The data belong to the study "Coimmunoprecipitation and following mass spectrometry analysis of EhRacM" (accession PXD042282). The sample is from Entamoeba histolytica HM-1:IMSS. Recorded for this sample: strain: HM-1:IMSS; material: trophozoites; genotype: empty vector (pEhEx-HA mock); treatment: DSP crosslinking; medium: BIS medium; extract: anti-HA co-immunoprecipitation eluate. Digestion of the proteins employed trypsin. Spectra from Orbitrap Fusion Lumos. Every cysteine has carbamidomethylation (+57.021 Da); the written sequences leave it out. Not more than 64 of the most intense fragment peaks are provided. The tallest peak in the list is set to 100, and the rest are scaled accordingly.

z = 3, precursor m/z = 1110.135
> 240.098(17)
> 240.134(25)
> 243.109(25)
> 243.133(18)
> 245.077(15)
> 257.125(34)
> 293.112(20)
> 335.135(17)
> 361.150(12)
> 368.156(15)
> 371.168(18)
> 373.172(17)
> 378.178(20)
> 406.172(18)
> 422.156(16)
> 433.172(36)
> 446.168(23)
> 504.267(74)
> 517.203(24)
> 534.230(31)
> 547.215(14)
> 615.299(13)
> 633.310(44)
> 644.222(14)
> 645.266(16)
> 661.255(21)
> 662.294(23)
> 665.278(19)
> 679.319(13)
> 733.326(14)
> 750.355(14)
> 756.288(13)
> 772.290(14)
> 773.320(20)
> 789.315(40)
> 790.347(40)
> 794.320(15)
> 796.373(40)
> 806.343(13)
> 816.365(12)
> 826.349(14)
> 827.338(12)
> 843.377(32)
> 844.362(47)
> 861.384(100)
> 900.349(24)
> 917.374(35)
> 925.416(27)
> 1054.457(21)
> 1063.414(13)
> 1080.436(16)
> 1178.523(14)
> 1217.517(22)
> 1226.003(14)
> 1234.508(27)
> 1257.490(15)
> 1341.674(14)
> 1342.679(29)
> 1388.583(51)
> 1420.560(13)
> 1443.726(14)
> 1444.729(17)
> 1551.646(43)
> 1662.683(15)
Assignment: YGGGAQQQAPGYDNNQQYGNYEEYEKDEL
Confidence: confident
PTMs: none; Cleavages seen: 15 of 28; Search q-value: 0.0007; Organism: Entamoeba histolytica
Peak identities:
internal-NQ 243.109
y2-H2O 243.133
internal-DE 245.077
internal-QQ 257.125
internal-YE 293.112
b4 335.135
internal-NQQ 371.168
internal-EKD 373.172
a5 378.178
b5 406.172
internal-YEE 422.156
internal-PGYD 433.172
y4 504.267
b6-NH3 517.203
b6 534.230
internal-PGYDN 547.215
y5-H2O 615.299
y5 633.310
b7-NH3 645.266
internal-PGYDNN 661.255
b7 662.294
b8-NH3 773.320
b8 790.347
y6 796.373
b9-H2O 843.377
b9-NH3 844.362
b9 861.384
y7 925.416
y8 1054.457
b12 1178.523
y9 1217.517
y20-NH3++ 1226.003
y20++ 1234.508
y11 1388.583
y12 1551.646
y13-NH3 1662.683